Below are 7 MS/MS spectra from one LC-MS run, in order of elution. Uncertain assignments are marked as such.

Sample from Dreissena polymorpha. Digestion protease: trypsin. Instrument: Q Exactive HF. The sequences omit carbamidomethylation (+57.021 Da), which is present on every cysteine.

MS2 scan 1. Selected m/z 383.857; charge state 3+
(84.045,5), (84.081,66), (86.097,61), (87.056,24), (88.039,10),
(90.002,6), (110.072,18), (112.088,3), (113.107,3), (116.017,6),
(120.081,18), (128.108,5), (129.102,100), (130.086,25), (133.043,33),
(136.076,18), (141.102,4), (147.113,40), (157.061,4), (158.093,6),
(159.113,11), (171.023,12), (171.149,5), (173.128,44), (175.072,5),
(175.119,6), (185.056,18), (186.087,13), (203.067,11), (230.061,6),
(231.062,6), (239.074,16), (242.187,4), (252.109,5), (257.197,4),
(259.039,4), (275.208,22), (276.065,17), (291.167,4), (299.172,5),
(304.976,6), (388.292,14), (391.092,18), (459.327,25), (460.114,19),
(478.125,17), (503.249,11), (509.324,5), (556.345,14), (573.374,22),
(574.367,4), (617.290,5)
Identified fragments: 147.113 y1 +K; 275.208 y2 +K; 388.292 y3 +L; 459.327 y4 +A; 573.374 y5 +N; 276.065 b2 +CD; 391.092 b3 +D; 478.125 b4 +S; 129.102 y1-H2O; 130.086 y1-NH3; 257.197 y2-H2O; 556.345 y5-NH3; 460.114 b4-H2O; 133.043 a1; 299.172 internal-NAL; 84.081 immonium K-NH3; 86.097 immonium L/I; 87.056 immonium N; 88.039 immonium D
Candidates, best first: {"CDDSVNALKK": 0.99}

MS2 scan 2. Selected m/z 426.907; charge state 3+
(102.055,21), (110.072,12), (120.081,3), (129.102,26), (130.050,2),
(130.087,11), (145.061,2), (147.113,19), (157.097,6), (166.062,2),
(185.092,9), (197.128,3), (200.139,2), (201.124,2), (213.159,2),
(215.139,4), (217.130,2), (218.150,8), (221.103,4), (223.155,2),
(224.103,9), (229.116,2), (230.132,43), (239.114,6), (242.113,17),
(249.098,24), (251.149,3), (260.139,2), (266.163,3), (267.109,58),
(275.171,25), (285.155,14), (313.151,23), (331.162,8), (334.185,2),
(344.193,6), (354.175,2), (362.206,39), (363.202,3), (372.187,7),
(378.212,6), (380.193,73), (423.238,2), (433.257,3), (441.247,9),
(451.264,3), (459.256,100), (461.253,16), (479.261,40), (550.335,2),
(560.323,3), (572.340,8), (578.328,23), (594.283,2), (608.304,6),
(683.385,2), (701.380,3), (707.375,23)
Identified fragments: 578.328 y5; 707.375 y6 +E; 362.206 b3 +VVY; 459.256 b4 +P; 572.340 b5 +I; 701.380 b6 +E; 560.323 y5-H2O; 344.193 b3-H2O; 441.247 b4-H2O; 683.385 b6-H2O; 102.055 immonium E
Candidates, best first: {"VVYPIESSTKR": 0.35}

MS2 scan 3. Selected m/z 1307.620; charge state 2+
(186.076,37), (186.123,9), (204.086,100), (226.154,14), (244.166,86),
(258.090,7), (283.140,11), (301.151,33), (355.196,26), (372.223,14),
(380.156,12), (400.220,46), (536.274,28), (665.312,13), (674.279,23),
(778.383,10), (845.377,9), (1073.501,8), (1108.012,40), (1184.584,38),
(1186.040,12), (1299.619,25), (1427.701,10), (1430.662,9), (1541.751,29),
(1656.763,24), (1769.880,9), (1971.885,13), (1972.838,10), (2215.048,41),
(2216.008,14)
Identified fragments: 244.166 y2 +PK; 536.274 y4 +YE; 665.312 y5 +E; 778.383 y6 +I; 1184.584 y10; 1299.619 y11 +D; 1427.701 y12 +K; 1541.751 y13 +N; 1656.763 y14 +D; 1769.880 y15 +I; 2215.048 y19; 1108.012 y19++; 186.123 b2 +GK; 301.151 b3 +D; 400.220 b4 +V; 845.377 b8; 1073.501 b10 +ID; 1430.662 b13 +NKD; 1186.040 b21++; 226.154 y2-H2O; 355.196 y3-H2O; 283.140 b3-H2O; 372.223 a4; 258.090 internal-PC; 674.279 internal-PCSTID
Candidates, best first: {"GKDVPCSTIDNKDGTFTIEYEPK": 0.99}

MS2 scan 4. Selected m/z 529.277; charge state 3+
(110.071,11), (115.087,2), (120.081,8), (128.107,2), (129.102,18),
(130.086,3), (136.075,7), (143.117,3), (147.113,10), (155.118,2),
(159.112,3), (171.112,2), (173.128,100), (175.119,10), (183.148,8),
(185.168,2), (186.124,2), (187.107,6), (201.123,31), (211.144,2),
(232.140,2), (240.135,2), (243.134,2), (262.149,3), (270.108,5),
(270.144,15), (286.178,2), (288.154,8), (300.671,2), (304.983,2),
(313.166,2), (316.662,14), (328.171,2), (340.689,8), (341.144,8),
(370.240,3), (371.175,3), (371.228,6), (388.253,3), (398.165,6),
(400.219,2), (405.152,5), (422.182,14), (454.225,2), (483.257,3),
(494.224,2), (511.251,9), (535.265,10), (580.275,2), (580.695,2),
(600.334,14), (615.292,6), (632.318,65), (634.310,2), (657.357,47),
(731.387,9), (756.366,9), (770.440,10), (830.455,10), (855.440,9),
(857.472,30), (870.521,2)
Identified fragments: 175.119 y1 +R; 262.149 y2 +S; 422.182 y3 +C; 535.265 y4 +I; 632.318 y5 +P; 316.662 y5++; 731.387 y6 +V; 830.455 y7 +V; 186.124 b2 +GK; 313.166 b6++; 756.366 b7 +M; 855.440 b8 +V; 405.152 y3-NH3; 615.292 y5-NH3; 511.251 b5-NH3; 328.171 internal-PMV; 371.175 internal-PIC
Candidates, best first: {"GKLDNPMVVPICSR": 0.99}

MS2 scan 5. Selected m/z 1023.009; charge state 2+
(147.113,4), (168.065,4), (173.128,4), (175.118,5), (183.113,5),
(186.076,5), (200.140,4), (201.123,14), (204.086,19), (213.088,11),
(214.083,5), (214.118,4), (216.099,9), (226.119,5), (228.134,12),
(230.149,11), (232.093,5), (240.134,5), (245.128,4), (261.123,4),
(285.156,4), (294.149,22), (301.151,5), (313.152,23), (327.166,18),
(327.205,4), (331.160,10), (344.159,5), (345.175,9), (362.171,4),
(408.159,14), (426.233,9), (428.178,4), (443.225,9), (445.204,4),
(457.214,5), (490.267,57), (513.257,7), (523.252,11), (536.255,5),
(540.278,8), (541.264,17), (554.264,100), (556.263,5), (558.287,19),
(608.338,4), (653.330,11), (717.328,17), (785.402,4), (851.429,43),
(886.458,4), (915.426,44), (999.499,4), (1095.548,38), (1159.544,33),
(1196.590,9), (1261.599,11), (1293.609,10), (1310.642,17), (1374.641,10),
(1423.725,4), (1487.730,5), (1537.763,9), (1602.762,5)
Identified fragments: 147.113 y1 +K; 294.149 y2 +M(+15.99); 457.214 y3 +Y; 554.264 y4 +P; 717.328 y5 +Y; 915.426 y7 +PT; 1159.544 y9 +PF; 1374.641 y11 +NT; 1487.730 y12 +L; 201.123 b2 +IS; 345.175 b4 +GS; 558.287 b6 +VN; 785.402 b8 +LN; 886.458 b9 +T; 490.267 y4-CH4SO; 536.255 y4-H2O; 653.330 y5-CH4SO; 851.429 y7-CH4SO; 1095.548 y9-CH4SO; 1196.590 y10-CH4SO; 1310.642 y11-CH4SO; 1423.725 y12-CH4SO; 1537.763 y13-CH4SO; 183.113 b2-H2O; 240.134 b3-H2O; 327.166 b4-H2O; 426.233 b5-H2O; 540.278 b6-H2O; 541.264 b6-NH3; 173.128 a2; 230.149 a3; 200.140 internal-NL-CO; 214.083 internal-SGS-H2O; 214.118 internal-VN; 216.099 internal-NT; 228.134 internal-NL; 232.093 internal-SGS; 245.128 internal-PF; 261.123 internal-YP; 301.151 internal-SVN; 313.152 internal-NTP; 327.205 internal-VNL; 331.160 internal-SGSV; 344.159 internal-PTY-H2O; 362.171 internal-PTY; 408.159 internal-PYM(+15.99); 443.225 internal-NLNT
Candidates, best first: {"ISGSVNLNTPFPTYPYM(+15.99)K": 0.99}

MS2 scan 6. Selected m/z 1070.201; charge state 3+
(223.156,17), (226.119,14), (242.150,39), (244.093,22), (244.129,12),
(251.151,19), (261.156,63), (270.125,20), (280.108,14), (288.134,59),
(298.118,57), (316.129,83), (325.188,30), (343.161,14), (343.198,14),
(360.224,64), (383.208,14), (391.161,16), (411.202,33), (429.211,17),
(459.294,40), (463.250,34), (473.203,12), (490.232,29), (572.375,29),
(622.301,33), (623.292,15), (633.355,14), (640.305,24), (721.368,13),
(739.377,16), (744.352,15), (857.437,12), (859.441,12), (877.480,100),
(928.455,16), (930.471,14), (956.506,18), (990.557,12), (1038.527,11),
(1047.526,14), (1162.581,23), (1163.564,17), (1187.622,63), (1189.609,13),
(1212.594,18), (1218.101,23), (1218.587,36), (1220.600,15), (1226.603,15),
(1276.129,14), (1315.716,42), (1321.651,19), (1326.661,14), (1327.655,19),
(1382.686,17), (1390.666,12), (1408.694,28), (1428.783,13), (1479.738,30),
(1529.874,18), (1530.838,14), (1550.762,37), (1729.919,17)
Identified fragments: 261.156 y2 +NK; 360.224 y3 +V; 459.294 y4 +V; 572.375 y5 +L; 1187.622 y11; 1315.716 y12 +K; 1428.783 y13 +I; 1529.874 y14 +T; 1729.919 y16 +AE; 1162.581 y21++; 1226.603 y22++ +Q; 1276.129 y23++ +V; 1326.661 y24++ +T; 1390.666 y25++ +Q; 316.129 b2 +EW; 429.211 b3 +L; 244.129 y2-NH3; 343.198 y3-NH3; 1038.527 y19-NH3++; 1218.101 y22-NH3++; 298.118 b2-H2O; 411.202 b3-H2O; 640.305 b5-H2O; 739.377 b6-H2O; 288.134 a2; 242.150 internal-LQ
Candidates, best first: {"EWLQTVQCASFEAETIKGCNGNILVVNK": 0.99}

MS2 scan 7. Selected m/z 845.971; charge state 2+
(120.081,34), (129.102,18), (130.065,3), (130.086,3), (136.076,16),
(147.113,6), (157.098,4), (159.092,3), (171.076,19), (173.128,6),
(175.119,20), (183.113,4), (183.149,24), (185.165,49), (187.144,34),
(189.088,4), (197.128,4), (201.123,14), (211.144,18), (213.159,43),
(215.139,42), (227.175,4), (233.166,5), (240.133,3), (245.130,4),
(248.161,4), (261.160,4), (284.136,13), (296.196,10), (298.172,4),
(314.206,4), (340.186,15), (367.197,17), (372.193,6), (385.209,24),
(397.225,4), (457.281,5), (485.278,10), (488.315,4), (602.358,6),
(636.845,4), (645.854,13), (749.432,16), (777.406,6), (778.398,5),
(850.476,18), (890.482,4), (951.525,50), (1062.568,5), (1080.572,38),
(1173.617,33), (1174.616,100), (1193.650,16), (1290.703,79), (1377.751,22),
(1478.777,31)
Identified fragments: 175.119 y1 +R; 488.315 y4 +SLL; 602.358 y5 +N; 749.432 y6 +F; 850.476 y7 +T; 951.525 y8 +T; 1080.572 y9 +E; 1193.650 y10 +L; 1290.703 y11 +P; 645.854 y11++; 1377.751 y12 +S; 1478.777 y13 +T; 213.159 b2 +IV; 314.206 b3 +T; 1062.568 y9-H2O; 636.845 y11-H2O++; 296.196 b3-H2O; 185.165 a2; 171.076 internal-TS-H2O; 173.128 internal-VT-CO; 183.113 internal-VT-H2O; 183.149 internal-PL-CO; 189.088 internal-TS; 201.123 internal-VT; 211.144 internal-PL; 227.175 internal-LL; 340.186 internal-PLE; 385.209 internal-VTSP; 120.081 immonium F
Candidates, best first: {"IVTSPLETTFNSLLR": 0.99}